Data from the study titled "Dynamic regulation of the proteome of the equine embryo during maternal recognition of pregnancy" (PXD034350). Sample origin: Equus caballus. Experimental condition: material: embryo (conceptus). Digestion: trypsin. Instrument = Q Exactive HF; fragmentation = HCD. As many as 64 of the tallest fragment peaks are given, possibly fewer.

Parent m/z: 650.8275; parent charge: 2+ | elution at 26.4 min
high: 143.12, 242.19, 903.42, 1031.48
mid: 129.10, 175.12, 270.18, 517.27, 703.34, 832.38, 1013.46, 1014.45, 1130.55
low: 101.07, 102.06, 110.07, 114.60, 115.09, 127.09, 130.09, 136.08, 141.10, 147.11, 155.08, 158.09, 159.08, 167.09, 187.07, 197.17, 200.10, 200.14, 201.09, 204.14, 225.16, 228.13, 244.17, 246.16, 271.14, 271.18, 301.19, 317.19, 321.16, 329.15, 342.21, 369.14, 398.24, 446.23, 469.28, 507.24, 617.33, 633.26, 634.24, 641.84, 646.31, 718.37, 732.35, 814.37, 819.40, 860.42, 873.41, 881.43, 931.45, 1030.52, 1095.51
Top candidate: [Carbamidomethyl]-IVQAEGEAEAAR
Estimated confidence: medium
Observed mass: 1299.640 Da
What each peak is: 101.07 (Q immonium); 102.06 (E immonium); 143.12 (a1+); 158.09 (y1-NH3+); 159.08 (int EG-CO); 175.12 (y1+); 187.07 (int EG); 200.10 (int QA); 200.14 (int VQ-CO); 201.09 (int AE); 228.13 (int VQ); 242.19 (a2+); 246.16 (y2+); 270.18 (b2+); 317.19 (y3+); 329.15 (int QAE); 398.24 (b3+); 446.23 (y4+); 469.28 (b4+); 507.24 (y10-H2O++); 517.27 (y5+); 646.31 (y6+); 703.34 (y7+); 814.37 (y8-H2O+); 832.38 (y8+); 903.42 (y9+); 1013.46 (y10-H2O+); 1014.45 (y10-NH3+); 1031.48 (y10+); 1130.55 (y11+)